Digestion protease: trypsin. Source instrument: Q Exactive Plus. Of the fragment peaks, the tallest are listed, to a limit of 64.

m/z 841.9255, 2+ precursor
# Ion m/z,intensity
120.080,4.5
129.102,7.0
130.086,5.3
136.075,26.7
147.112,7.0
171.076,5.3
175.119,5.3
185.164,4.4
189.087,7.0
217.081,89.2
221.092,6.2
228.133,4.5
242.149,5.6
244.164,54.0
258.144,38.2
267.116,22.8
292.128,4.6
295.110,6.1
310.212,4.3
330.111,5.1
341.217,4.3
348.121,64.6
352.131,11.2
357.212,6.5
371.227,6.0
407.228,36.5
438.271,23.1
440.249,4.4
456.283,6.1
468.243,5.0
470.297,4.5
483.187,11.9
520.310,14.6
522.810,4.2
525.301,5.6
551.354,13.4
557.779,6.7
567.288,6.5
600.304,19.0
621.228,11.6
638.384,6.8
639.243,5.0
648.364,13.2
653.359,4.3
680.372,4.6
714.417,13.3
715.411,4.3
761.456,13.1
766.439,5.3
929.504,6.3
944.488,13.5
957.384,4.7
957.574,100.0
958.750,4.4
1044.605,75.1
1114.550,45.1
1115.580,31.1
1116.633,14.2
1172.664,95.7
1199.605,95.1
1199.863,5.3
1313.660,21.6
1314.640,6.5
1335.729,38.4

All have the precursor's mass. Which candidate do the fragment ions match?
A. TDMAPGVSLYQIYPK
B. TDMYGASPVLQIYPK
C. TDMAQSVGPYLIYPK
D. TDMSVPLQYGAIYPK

Selected: B, TDMYGASPVLQIYPK.

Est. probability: 0.99
Fragment ions: 129.102 (y1-H2O+) | 130.086 (y1-NH3+) | 136.075 (imm Y) | 147.112 (y1+) | 189.087 (a2+) | 217.081 (b2+) | 221.092 (int(YG)) | 242.149 (int(LQ)) | 244.164 (y2+) | 267.116 (int(MY-CO)) | 292.128 (int(YGA)) | 295.110 (int(MY)) | 310.212 (int(PVL)) | 330.111 (b3-H2O+) | 341.217 (int(VLQ)) | 348.121 (b3+) | 352.131 (int(MYG)) | 407.228 (y3+) | 438.271 (int(PVLQ)) | 520.310 (y4+) | 522.810 (y9++) | 551.354 (int(PVLQI)) | 621.228 (b6-H2O+) | 639.243 (b6+) | 648.364 (y5+) | 714.417 (int(PVLQIY)) | 761.456 (y6+) | 957.574 (y8+) | 1044.605 (y9+) | 1172.664 (y11+) | 1335.729 (y12+)